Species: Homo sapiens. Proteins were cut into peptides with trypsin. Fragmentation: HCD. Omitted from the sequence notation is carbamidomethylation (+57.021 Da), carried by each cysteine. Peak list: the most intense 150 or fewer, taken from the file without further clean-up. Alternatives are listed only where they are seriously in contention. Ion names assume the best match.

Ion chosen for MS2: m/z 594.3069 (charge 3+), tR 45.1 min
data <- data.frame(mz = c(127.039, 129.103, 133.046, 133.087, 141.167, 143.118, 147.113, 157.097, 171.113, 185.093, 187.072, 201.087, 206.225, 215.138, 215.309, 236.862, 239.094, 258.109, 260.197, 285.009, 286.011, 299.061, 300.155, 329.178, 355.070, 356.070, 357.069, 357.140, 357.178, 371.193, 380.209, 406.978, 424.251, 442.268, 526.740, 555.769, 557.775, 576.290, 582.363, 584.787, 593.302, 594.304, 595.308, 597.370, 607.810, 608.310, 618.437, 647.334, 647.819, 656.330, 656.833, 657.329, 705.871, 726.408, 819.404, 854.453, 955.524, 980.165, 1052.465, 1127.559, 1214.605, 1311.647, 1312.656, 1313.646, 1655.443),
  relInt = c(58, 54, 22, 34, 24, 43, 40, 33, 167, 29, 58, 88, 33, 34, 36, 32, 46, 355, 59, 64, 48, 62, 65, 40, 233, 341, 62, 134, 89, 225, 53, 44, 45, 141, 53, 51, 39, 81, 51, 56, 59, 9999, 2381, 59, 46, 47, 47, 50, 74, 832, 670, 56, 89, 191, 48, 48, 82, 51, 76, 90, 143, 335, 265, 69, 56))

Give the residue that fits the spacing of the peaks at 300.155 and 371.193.
Observed difference: 71.038. Matching residue: alanine (A). Residue mass: 71.037.

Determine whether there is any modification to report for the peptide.
Nope.

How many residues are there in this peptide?
Its length is 17 residues.

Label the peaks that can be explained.
147.113 y(1) +K
260.197 y(2) +I
597.370 y(5) +SLH
726.408 y(6) +E
955.524 y(8) +TQ
1127.559 y(10) +GD
1214.605 y(11) +S
607.810 y(11)++
1311.647 y(12) +P
656.330 y(12)++
705.871 y(13)++ +V
171.113 b(2) +LG
300.155 b(3) +E
371.193 b(4) +A
129.103 y(1)-H2O
555.769 y(10)-NH3++
647.334 y(12)-H2O++
647.819 y(12)-NH3++
143.118 a(2)
594.304 precursor+++
157.097 internal PS-CO
185.093 internal PS
187.072 internal GE
201.087 internal EA
258.109 internal QE
357.140 internal PSGD
357.178 internal GEAV
608.310 y(11)++ 13C
656.833 y(12)++ 13C
657.329 y(12)++ 13C2
1312.656 y(12) 13C

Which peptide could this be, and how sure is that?
LGEAVPSGDTQESLHIK
P(correct): 99%

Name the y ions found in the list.
y1, y2, y5, y6, y8, y10, y11, y12 and y13.

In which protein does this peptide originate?
Transcriptional repressor RHIT (ZNF205, O95201), residues 34 to 50.

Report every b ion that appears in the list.
b2, b3 and b4.

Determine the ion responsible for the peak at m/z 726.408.
That's y(6) at m/z 726.408, in other words the last 6 residues (ESLHIK), charge 1+.